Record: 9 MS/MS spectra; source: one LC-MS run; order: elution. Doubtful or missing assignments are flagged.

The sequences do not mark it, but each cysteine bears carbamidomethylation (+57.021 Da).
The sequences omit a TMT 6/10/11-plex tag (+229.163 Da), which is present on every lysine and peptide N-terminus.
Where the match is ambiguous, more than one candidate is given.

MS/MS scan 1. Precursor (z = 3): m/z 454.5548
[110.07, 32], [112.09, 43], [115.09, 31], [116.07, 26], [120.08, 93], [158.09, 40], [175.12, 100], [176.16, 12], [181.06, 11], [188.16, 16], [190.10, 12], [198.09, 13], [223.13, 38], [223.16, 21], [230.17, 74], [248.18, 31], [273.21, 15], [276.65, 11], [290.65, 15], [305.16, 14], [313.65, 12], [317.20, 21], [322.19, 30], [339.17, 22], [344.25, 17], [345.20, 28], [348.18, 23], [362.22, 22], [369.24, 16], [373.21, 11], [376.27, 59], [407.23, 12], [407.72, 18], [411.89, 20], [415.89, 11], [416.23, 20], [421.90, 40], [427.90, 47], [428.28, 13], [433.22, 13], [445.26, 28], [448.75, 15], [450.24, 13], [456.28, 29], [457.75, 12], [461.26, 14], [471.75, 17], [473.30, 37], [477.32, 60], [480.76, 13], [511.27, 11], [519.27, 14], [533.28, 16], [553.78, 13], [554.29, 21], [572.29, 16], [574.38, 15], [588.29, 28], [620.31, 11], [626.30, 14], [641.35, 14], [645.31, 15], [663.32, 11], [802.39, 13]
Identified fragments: [(112.09, "Imm-R-NH3"), (120.08, "Imm-F"), (158.09, "y1-NH3"), (175.12, "y1"), (230.17, "intact tag"), (305.16, "y2-NH3"), (322.19, "y2"), (373.21, "b5(2+)"), (407.72, "b6-H3PO4(2+)"), (421.90, "prec-H3PO4(3+)"), (433.22, "y3-NH3"), (450.24, "y3"), (456.28, "b2-NH3"), (471.75, "b7-H3PO4(2+)"), (473.30, "b2"), (519.27, "y4-H3PO4"), (641.35, "b4-NH3"), (663.32, "y6-H3PO4")]
ID: RSQGSS[Phospho]QFR (prob. 0.95)
Mods: phosphorylation on S6
Molecular formula: C50[13C]4H90N18[15N]O20P
Protein's organism: Homo sapiens

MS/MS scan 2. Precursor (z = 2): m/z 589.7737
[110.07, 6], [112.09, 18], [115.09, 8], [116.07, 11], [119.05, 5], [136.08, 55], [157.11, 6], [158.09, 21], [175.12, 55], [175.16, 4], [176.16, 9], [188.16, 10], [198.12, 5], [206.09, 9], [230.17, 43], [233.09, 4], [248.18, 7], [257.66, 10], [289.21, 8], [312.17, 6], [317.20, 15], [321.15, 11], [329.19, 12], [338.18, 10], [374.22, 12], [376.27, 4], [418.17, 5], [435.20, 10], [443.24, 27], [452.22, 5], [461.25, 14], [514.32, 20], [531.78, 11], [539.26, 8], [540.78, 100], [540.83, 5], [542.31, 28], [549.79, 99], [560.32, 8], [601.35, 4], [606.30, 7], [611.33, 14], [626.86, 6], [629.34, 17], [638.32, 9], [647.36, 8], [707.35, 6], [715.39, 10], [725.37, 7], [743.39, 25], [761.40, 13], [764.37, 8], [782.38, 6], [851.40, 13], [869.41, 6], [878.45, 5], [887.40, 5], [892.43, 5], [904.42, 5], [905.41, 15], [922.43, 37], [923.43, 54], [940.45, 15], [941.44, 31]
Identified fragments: [(112.09, "Imm-R-NH3"), (136.08, "Imm-Y"), (157.11, "y1-H2O"), (158.09, "y1-NH3"), (175.12, "y1"), (230.17, "intact tag"), (289.21, "a1"), (317.20, "b1"), (321.15, "y2-NH3"), (338.18, "y2"), (374.22, "b2"), (435.20, "y3-NH3"), (443.24, "b3-H3PO4"), (452.22, "y3"), (539.26, "y4"), (540.78, "prec-H3PO4(2+)"), (542.31, "b4-H3PO4"), (629.34, "b5-H3PO4"), (638.32, "y5"), (707.35, "y6-H3PO4"), (743.39, "b6-H3PO4"), (764.37, "y7-H3PO4")]
ID: SGS[Phospho]VSNYR (prob. 0.60); SGSVS[Phospho]NYR (prob. 0.35)
Protein's organism: Homo sapiens

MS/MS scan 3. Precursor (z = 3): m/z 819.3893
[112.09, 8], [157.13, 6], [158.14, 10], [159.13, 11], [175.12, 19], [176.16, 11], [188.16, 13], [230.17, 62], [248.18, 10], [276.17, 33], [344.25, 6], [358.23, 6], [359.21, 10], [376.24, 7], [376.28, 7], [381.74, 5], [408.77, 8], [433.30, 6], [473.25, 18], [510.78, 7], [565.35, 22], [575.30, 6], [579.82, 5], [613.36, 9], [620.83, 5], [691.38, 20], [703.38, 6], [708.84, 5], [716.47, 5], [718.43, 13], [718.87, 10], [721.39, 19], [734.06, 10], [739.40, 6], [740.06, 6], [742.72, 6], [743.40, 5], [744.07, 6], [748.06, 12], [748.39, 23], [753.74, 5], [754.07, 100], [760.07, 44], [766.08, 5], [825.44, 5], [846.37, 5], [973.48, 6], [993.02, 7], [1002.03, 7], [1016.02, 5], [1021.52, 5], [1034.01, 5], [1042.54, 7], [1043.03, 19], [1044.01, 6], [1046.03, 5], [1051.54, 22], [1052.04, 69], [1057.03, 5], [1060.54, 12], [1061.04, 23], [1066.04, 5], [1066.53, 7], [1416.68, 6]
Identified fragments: [(112.09, "Imm-R-NH3"), (175.12, "y1"), (230.17, "intact tag"), (276.17, "y2"), (359.21, "b1"), (381.74, "y4(2+)"), (510.78, "y6(2+)"), (575.30, "y7(2+)"), (716.47, "b2")]
ID: EKQS[Phospho]S[Phospho]EEEEKETR (prob. 0.90)
Mods: phosphorylation on S4 and phosphorylation on S5
Molecular formula: C87[13C]12H167N22[15N]3O42P2
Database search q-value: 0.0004
Protein's organism: Homo sapiens

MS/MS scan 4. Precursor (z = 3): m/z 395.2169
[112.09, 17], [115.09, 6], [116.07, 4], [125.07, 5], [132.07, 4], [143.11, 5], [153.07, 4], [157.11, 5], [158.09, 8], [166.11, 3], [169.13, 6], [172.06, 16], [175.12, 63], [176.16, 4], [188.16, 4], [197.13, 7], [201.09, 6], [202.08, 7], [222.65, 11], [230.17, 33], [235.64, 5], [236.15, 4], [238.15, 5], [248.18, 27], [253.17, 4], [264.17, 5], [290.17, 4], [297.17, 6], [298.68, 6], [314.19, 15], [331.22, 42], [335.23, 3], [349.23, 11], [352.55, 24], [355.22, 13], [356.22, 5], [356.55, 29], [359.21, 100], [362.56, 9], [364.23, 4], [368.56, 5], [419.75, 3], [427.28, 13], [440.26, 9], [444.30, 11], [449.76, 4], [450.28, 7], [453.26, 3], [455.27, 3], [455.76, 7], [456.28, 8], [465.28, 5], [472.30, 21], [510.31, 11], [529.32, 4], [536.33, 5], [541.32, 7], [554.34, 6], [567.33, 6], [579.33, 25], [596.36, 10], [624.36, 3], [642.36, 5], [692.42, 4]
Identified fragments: [(112.09, "Imm-R-NH3"), (157.11, "y1-H2O"), (158.09, "y1-NH3"), (166.11, "y2(2+)"), (175.12, "y1"), (222.65, "y3(2+)"), (230.17, "intact tag"), (264.17, "y4-H3PO4(2+)"), (314.19, "y2-NH3"), (331.22, "y2"), (359.21, "b1"), (362.56, "prec-H3PO4(3+)"), (364.23, "y6-H3PO4(2+)"), (427.28, "y3-NH3"), (444.30, "y3"), (456.28, "b6-H3PO4(2+)"), (472.30, "b2"), (541.32, "b3-H2O"), (642.36, "b4-H3PO4")]
ID: ELST[Phospho]LRR (prob. 0.85); ELS[Phospho]TLRR (prob. 0.15)
Mods: phosphorylation on T4
Molecular formula: C44[13C]4H88N14[15N]O17P
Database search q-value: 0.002
Protein's organism: Homo sapiens

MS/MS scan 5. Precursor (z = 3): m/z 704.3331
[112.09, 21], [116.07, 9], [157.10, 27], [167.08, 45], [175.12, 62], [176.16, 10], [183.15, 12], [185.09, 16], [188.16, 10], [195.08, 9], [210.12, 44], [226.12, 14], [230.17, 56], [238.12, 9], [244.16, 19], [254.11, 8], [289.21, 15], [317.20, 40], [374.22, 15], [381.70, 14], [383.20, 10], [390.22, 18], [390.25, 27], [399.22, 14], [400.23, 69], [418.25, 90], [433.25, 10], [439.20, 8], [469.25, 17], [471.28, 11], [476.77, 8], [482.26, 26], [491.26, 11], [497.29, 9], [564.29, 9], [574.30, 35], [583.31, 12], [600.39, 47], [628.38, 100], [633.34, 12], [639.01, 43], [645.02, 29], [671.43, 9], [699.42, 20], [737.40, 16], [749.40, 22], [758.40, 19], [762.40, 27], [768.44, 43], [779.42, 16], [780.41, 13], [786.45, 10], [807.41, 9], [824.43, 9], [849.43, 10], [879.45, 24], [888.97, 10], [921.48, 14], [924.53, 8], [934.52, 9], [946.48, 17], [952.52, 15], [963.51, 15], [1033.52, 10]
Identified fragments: [(112.09, "Imm-R-NH3"), (157.10, "internal PS-CO"), (167.08, "internal PS-H2O"), (175.12, "y1"), (185.09, "internal PS"), (226.12, "internal PQ"), (230.17, "intact tag"), (289.21, "a1"), (317.20, "b1"), (383.20, "y3-NH3"), (390.22, "y7-H3PO4(2+)"), (390.25, "a2"), (400.23, "y3"), (418.25, "b2"), (439.20, "y7(2+)"), (469.25, "y4-H3PO4"), (482.26, "y9-H3PO4(2+)"), (497.29, "b3-H2O"), (574.30, "y11-H3PO4(2+)"), (600.39, "a4"), (628.38, "b4"), (671.43, "a5"), (699.42, "b5"), (768.44, "b6-H3PO4"), (779.42, "y7-H3PO4"), (952.52, "b8-H3PO4"), (963.51, "y9-H3PO4")]
ID: STPLAS[Phospho]PSPSPGRS[Phospho]PQR (prob. 0.80); STPLASPS[Phospho]PSPGRS[Phospho]PQR (prob. 0.15)
Protein's organism: Homo sapiens

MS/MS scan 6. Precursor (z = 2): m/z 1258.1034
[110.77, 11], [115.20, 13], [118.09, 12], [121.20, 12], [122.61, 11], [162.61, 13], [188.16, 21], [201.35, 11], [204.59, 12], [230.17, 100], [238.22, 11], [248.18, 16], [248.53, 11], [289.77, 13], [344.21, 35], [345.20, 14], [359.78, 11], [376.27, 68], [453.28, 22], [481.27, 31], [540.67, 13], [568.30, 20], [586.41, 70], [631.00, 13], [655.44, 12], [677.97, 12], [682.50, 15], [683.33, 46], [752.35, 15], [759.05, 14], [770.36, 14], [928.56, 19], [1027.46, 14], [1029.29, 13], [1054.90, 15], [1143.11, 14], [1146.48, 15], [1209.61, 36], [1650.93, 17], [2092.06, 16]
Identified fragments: [(230.17, "intact tag"), (344.21, "b1"), (376.27, "y1"), (453.28, "a2"), (481.27, "b2"), (568.30, "b3"), (586.41, "y3"), (655.44, "y4-H3PO4"), (683.33, "b4"), (752.35, "b5-H2O"), (770.36, "b5"), (928.56, "y7-H3PO4"), (1027.46, "b8-H2O")]
ID: NHSDSSTSESEVSSVS[Phospho]PLK (prob. 0.95)
Mods: phosphorylation on S16
Molecular formula: C95[13C]8H170N25[15N]2O43P
Protein's organism: Homo sapiens

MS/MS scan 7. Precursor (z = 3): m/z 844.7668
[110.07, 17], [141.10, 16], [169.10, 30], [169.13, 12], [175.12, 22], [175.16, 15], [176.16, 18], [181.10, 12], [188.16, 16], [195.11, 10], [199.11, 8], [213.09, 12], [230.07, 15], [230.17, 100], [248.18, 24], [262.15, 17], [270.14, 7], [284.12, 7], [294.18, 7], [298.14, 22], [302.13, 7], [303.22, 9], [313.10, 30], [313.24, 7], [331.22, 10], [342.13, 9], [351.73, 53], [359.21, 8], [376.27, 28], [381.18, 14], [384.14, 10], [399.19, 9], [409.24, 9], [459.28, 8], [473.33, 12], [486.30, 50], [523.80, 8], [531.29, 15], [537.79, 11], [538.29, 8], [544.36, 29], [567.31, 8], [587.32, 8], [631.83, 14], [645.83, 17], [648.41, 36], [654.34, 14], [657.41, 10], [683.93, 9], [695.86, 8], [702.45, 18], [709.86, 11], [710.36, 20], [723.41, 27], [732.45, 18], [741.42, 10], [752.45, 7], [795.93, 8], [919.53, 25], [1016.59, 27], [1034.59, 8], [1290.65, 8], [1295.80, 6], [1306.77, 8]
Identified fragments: [(175.12, "y1"), (230.17, "intact tag"), (294.18, "internal PPV"), (351.73, "b2(2+)"), (486.30, "y4"), (537.79, "b5(2+)"), (645.83, "b7(2+)"), (702.45, "b2"), (709.86, "b8(2+)"), (723.41, "y7-H3PO4"), (919.53, "y9-H3PO4"), (1016.59, "y10-H3PO4"), (1290.65, "b7")]
ID: KDNEESEQPPVPGT[Phospho]PTLR (prob. 0.90)
Mods: phosphorylation on T14
Molecular formula: C100[13C]8H177N26[15N]2O39P
Protein's organism: Homo sapiens

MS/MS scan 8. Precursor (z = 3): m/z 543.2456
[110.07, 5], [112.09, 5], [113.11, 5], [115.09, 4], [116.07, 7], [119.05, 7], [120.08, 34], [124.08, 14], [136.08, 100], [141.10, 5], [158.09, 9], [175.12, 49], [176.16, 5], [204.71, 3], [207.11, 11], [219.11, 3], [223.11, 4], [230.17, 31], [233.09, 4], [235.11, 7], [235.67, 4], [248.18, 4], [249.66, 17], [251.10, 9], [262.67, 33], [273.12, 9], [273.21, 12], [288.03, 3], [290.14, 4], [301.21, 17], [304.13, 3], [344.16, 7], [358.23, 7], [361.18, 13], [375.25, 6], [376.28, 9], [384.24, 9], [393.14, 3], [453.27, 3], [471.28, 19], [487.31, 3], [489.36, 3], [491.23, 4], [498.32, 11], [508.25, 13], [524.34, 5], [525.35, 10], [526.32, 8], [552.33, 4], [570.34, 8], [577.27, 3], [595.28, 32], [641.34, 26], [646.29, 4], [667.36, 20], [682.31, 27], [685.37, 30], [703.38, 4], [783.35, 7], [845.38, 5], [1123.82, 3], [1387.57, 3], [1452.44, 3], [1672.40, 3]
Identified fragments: [(112.09, "Imm-R-NH3"), (120.08, "Imm-F"), (136.08, "Imm-Y"), (158.09, "y1-NH3"), (175.12, "y1"), (207.11, "internal SF-CO"), (219.11, "internal FA"), (223.11, "internal YS-CO"), (230.17, "intact tag"), (233.09, "internal YS-H2O"), (235.11, "internal SF"), (251.10, "internal YS"), (273.12, "y2-NH3"), (273.21, "a1"), (290.14, "y2"), (301.21, "b1"), (344.16, "y3-NH3"), (361.18, "y3"), (384.24, "b2-H3PO4"), (471.28, "b3-H3PO4"), (491.23, "y4-NH3"), (508.25, "y4"), (570.34, "b4-H3PO4"), (577.27, "y5-H2O"), (595.28, "y5"), (682.31, "y6"), (685.37, "b5-H3PO4"), (783.35, "b5"), (845.38, "y7")]
ID: AT[Phospho]SVDYSSFADR (prob. 0.60); ATS[Phospho]VDYSSFADR (prob. 0.35)
Protein's organism: Homo sapiens

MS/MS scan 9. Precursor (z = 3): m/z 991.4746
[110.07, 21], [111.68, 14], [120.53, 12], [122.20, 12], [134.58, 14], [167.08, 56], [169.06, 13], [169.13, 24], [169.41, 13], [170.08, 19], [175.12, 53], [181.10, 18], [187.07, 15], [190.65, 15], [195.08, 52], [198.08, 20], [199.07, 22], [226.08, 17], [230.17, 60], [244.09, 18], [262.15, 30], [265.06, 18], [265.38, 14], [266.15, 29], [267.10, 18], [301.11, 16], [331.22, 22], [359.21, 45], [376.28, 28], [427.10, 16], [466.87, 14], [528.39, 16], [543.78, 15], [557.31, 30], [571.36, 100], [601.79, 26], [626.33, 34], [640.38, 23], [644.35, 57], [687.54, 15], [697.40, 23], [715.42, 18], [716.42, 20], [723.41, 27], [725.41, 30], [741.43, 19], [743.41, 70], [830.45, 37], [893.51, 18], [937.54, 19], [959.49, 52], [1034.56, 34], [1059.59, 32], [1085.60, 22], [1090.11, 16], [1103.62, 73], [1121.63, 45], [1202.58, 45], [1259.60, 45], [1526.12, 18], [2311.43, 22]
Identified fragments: [(169.06, "internal EG-H2O"), (175.12, "y1"), (187.07, "internal EG"), (226.08, "internal EN-H2O"), (230.17, "intact tag"), (244.09, "internal EN"), (262.15, "y2"), (265.06, "internal S[Phospho]P"), (301.11, "internal NEG"), (331.22, "a1"), (359.21, "b1"), (557.31, "b3"), (571.36, "y5"), (601.79, "y11-NH3(2+)"), (626.33, "b4-H2O"), (640.38, "y6-H3PO4"), (644.35, "b4"), (715.42, "a5"), (725.41, "b5-H2O"), (741.43, "y7-H3PO4"), (743.41, "b5"), (830.45, "b6"), (937.54, "y9-H3PO4"), (959.49, "b7"), (1121.63, "y11-H3PO4"), (1202.58, "b9"), (1259.60, "b10")]
ID: EPTSVSENEGIS[Phospho]TIPSPVTS[Phospho]PVLSR (prob. 0.55); EPTSVSENEGIST[Phospho]IPSPVTS[Phospho]PVLSR (prob. 0.35)
Protein's organism: Homo sapiens

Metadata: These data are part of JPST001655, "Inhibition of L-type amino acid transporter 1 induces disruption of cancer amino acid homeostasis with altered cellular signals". The sample under study is from Homo sapiens. The sample: material: biliary tract cancer cells; strain: KKU-055; time: 30 min; extract: Fe(III)-IMAC phosphopeptide enrichment. The proteins were cleaved with trypsin. The measurements were made on Q Exactive.